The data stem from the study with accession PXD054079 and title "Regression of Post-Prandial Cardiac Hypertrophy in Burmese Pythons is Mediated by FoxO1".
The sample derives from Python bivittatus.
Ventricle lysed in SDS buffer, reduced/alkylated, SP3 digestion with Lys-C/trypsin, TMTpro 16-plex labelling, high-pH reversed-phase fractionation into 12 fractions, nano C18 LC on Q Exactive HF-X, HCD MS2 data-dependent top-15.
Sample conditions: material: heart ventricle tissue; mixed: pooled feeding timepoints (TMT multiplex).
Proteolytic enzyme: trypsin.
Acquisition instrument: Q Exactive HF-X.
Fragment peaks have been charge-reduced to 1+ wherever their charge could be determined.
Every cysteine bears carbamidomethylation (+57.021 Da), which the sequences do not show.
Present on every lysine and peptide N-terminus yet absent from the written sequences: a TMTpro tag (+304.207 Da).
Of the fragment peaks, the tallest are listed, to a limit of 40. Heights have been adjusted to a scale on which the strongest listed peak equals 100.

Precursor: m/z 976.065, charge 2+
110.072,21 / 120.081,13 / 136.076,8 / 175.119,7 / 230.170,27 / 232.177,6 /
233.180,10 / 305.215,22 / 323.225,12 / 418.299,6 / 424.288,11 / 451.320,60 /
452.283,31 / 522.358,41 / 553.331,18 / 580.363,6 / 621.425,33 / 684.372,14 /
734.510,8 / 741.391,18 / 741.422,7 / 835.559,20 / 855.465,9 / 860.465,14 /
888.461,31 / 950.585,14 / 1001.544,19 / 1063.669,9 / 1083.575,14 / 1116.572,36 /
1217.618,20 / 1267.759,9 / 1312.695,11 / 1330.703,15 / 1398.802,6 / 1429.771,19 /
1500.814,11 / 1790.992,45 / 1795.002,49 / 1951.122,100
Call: FTMGFIDTIVAK
Conf.: high, 99%
Theoretical neutral mass: 1950.1146 Da
Share of listed intensity explained: 74%
Bond coverage: 11 of 11
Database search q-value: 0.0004
Source protein: ATP-binding cassette sub-family D member 3 (ABCD3, A0A9F5MUD3)
Species: Python bivittatus
Measured neutral mass: 1950.115 Da
Residues the ladder does not order: none
Assignments:
| m/z | ion |
|---|---|
| 120.08 | imm. F |
| 305.22 | cleaved tag |
| 424.29 | a1 |
| 451.32 | y1 |
| 452.28 | b1 |
| 522.36 | y2 |
| 553.33 | b2 |
| 621.43 | y3 |
| 684.37 | b3 |
| 734.51 | y4 |
| 741.39 | b4 |
| 741.42 | y11-H2O^2+ |
| 835.56 | y5 |
| 860.47 | a5 |
| 888.46 | b5 |
| 950.59 | y6 |
| 1001.54 | b6 |
| 1063.67 | y7 |
| 1116.57 | b7 |
| 1217.62 | b8 |
| 1267.76 | y9 |
| 1312.70 | b9-H2O |
| 1330.70 | b9 |
| 1398.80 | y10 |
| 1429.77 | b10 |
| 1500.81 | b11 |
| 1951.12 | precursor |